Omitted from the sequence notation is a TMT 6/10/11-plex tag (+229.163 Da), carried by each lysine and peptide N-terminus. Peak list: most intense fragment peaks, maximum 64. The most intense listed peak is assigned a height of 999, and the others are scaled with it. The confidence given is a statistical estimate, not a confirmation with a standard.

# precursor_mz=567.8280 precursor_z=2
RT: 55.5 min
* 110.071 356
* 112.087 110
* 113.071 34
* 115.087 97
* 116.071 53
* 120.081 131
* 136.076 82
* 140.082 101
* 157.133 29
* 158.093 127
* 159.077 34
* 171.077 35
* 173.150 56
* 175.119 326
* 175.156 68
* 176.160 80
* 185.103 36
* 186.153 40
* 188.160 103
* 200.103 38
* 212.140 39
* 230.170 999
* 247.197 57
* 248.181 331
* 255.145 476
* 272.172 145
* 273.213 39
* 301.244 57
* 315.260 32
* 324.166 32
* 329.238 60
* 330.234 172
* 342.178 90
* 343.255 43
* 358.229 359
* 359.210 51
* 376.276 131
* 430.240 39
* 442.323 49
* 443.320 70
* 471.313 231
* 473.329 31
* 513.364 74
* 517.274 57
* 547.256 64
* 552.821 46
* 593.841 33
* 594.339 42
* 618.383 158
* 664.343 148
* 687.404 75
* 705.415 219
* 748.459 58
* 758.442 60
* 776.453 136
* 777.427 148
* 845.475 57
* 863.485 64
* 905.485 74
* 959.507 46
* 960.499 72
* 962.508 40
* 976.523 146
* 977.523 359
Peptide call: QIFSASPR
Confidence: high
Alternatives: none
Modifications: only the fixed ones
Formula: C48[13C]4H84N13[15N]O14
Theoretical neutral mass: 1133.6396 Da
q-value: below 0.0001
Protein's organism: Homo sapiens
Measured neutral mass: 1133.641 Da
Assigned peaks: 112.087 -> immonium R-17, 120.081 -> immonium F, 158.093 -> y1-17, 159.077 -> internal SA, 175.119 -> y1, 230.170 -> tag ion, 255.145 -> y2-17, 272.172 -> y2, 330.234 -> a1, 342.178 -> y3-17, 358.229 -> b1, 430.240 -> y4, 443.320 -> a2, 471.313 -> b2, 517.274 -> y5, 618.383 -> b3, 664.343 -> y6, 687.404 -> b4-18, 705.415 -> b4, 748.459 -> a5, 758.442 -> b5-18, 776.453 -> b5, 777.427 -> y7, 845.475 -> b6-18, 863.485 -> b6

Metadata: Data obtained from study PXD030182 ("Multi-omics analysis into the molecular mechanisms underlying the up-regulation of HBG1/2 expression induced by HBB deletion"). This one is from Homo sapiens. The study asks how homozygous knockout of HBB in the human erythroid progenitor cell line HUDEP2 leads to up-regulation of HBG1/2 (fetal globin). Wild-type and HBB-knockout cells (three biological replicates each) were compared by ATAC-seq, RNA-seq, TMT-labelled proteomics and TiO2-enriched phosphoproteomics. Sample conditions: strain: HUDEP2; material: cells; mixed conditions: wild type and HBB knockout. Enzymatic digestion was performed using trypsin. The mass spectrometer used was LTQ Orbitrap, with HCD as the fragmentation method.